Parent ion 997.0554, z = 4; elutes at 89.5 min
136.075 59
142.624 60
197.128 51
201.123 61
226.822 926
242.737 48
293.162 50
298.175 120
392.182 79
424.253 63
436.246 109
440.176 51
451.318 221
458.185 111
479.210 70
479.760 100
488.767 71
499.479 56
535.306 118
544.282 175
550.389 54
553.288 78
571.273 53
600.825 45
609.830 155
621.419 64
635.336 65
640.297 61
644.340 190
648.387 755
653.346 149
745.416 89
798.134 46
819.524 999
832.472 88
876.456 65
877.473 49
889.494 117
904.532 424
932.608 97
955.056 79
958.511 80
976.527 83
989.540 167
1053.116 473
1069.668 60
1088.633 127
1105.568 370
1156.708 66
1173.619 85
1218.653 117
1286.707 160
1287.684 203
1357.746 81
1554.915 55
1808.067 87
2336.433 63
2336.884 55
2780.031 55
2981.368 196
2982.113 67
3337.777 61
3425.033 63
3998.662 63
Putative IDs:
1) [+304.2071]-TQ[+0.9840]LPSGSELSLYDIAPVTPGVAVDLSHIPTAVK[+304.2071]	98%
Modified residues: a TMTpro tag on the N-terminus, deamidation on Q2 and a TMTpro tag on K33; Explained intensity: 59%; Bond coverage: 19 of 32; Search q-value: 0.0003; Neutral mass: 3984.192 Da
Fragment annotation: 136.075 Y immonium; 197.128 int(PV); 201.123 int(LS); 298.175 int(LPS); 392.182 int(LYD); 424.253 int(PGVAV); 451.318 y1; 458.185 int(PSGSE); 479.210 int(SLYD); 535.306 b2; 550.389 y2; 571.273 int(PSGSEL); 621.419 y3; 648.387 b3; 819.524 y5; 832.472 b5; 889.494 b6; 904.532 y15++; 932.608 y6; 955.056 y16++; 958.511 b7-H2O; 976.527 b7; 1053.116 y18++; 1069.668 y7; 1088.633 y19++; 1105.568 b8; 1156.708 y8; 1218.653 b9; 1287.684 b10-H2O; 1554.915 y12; 1808.067 y15

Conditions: Protein cleavage by trypsin. The data come from Orbitrap Fusion Lumos.